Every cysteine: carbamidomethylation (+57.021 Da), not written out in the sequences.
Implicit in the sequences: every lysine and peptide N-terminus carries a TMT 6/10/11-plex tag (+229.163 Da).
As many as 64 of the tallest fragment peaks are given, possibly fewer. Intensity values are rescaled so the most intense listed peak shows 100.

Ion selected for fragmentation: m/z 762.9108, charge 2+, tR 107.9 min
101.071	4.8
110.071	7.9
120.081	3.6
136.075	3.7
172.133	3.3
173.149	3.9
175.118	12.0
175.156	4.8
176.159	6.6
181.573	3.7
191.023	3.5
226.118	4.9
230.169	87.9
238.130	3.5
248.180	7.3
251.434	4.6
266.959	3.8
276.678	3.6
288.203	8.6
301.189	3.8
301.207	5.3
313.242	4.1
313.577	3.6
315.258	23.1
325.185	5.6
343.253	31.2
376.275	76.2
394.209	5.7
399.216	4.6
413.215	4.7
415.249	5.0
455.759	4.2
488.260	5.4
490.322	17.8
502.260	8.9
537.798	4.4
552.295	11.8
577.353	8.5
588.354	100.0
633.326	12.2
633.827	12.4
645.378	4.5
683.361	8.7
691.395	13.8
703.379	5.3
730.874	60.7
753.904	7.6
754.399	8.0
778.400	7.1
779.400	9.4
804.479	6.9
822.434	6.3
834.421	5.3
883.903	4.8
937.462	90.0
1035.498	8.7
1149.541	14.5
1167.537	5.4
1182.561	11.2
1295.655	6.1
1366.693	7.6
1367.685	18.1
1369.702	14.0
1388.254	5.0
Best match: IFSNMDPDK [confident]
Mods: only the fixed ones
Chemical formula: C62[13C]8H111N13[15N]2O20S
Error: +0.7 ppm
Species: Felis catus
Precursor neutral mass: 1523.807 Da
Order not shown by the fragments: P7-D8
Assigned peaks:
120.081  immonium F
230.169  tag ion
315.258  a1
343.253  b1
376.275  y1
490.322  b2
577.353  b3
588.354  y3
691.395  b4
703.379  y4
753.904  precursor-H2O++
754.399  precursor-NH3++
822.434  b5
834.421  y5
937.462  b6
1035.498  y7
1149.541  b8
1182.561  y8

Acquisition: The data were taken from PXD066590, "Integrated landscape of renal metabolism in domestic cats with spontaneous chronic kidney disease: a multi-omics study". The sample comes from Felis catus. The study profiles metabolic reprogramming in the kidneys of domestic cats with spontaneous chronic kidney disease, comparing healthy controls, early-stage (IRIS 1/2) and late-stage (IRIS 3/4) CKD. Renal cortex and medulla proteomes were measured with TMT 6-plex multiplexing, with pooled reference channels in every set, alongside serum metabolomics and tissue RNA-seq. Sample conditions: material: kidney cortex. Digestion enzyme: trypsin. Acquired on Orbitrap Fusion Lumos.